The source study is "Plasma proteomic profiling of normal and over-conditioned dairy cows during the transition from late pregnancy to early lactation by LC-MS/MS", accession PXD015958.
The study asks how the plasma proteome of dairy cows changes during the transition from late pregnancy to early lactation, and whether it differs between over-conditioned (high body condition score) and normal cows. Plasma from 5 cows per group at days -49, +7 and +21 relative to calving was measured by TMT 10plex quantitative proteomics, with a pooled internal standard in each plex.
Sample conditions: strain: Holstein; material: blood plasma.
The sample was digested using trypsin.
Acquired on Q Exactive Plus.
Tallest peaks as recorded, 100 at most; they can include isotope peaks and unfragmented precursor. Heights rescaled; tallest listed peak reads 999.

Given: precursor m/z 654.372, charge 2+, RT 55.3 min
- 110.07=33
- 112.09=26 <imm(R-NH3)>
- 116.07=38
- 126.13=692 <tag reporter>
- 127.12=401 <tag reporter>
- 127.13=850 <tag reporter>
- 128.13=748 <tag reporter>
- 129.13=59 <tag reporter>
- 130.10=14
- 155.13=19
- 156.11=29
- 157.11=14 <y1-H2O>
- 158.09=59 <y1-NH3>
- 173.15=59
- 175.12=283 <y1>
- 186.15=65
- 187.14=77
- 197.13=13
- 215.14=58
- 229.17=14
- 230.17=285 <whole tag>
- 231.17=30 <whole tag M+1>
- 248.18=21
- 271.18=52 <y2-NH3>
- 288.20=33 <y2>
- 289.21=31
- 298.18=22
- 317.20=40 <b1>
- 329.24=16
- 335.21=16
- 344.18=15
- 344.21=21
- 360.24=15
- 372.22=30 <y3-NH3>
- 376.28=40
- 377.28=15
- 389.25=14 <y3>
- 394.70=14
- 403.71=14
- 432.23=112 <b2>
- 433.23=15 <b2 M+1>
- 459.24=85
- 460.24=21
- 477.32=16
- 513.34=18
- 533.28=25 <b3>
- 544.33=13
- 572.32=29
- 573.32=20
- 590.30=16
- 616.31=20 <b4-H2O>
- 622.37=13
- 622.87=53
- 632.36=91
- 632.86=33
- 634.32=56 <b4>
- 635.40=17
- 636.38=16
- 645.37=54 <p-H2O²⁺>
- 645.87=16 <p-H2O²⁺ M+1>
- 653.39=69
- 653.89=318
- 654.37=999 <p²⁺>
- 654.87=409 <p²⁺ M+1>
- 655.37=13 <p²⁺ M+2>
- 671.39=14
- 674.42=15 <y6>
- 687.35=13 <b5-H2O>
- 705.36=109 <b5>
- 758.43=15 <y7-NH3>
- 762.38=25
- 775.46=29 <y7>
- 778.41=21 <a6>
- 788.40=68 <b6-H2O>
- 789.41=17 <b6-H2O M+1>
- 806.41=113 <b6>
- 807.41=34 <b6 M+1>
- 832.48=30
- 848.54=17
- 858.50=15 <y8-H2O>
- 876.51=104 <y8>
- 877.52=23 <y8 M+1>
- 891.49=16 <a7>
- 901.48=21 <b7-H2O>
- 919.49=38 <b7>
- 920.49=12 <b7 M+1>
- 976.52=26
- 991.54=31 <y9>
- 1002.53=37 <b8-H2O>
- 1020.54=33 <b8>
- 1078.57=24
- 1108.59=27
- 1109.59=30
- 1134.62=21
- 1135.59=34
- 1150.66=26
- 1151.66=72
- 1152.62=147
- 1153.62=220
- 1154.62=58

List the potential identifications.
  (+229.16)-SDTTATLTIR (99%)

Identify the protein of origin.
Ig-like domain-containing protein (A0ABI0P7L9), residues 66 to 75.

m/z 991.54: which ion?
That peak, m/z 991.54, is y9: the last 9 residues (DTTATLTIR), charge 1+.